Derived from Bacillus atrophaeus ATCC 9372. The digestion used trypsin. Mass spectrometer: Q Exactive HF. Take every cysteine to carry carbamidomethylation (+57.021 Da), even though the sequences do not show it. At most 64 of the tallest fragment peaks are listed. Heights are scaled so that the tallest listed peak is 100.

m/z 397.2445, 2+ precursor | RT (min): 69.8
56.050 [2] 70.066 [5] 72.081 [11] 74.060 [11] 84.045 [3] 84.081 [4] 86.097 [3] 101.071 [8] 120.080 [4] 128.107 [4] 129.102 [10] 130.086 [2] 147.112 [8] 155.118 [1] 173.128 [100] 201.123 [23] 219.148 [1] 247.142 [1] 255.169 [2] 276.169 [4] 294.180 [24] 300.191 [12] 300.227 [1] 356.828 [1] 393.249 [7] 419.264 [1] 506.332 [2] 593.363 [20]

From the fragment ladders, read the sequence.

Precursor neutral mass is 792.474 Da (m/z 397.2445, charge state 2+).

Reading the y ions from the C-terminus, with water plus a proton (19.018) as the start:
y1 147.112: +128.094 = K
y2 294.180: +147.068 = F
y3 393.249: +99.069 = V
y4 506.332: +113.083 = L/I
y5 593.363: +87.031 = S
Whole peptide (MH+) minus the last y ion: 200.12 = a gap consistent with L/I + S, or T + V

What the steps support is [gap 200.12]SLVFK; they leave the rest open. L stands for leucine or isoleucine, which have the same mass.

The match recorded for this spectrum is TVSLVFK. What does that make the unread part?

- TV: calculated 200.116, observed 200.12
Total: 792.475 Da calculated, 792.474 Da from the precursor.

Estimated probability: 0.99
Marked peaks: 72.081 is immonium V; 74.060 is a1; 84.081 is immonium K-NH3; 86.097 is immonium L/I; 120.080 is immonium F; 129.102 is y1-H2O; 130.086 is y1-NH3; 147.112 is y1; 173.128 is a2; 201.123 is b2; 219.148 is internal VF-CO; 247.142 is internal VF; 276.169 is y2-H2O; 294.180 is y2; 300.191 is internal VSL; 393.249 is y3; 506.332 is y4; 593.363 is y5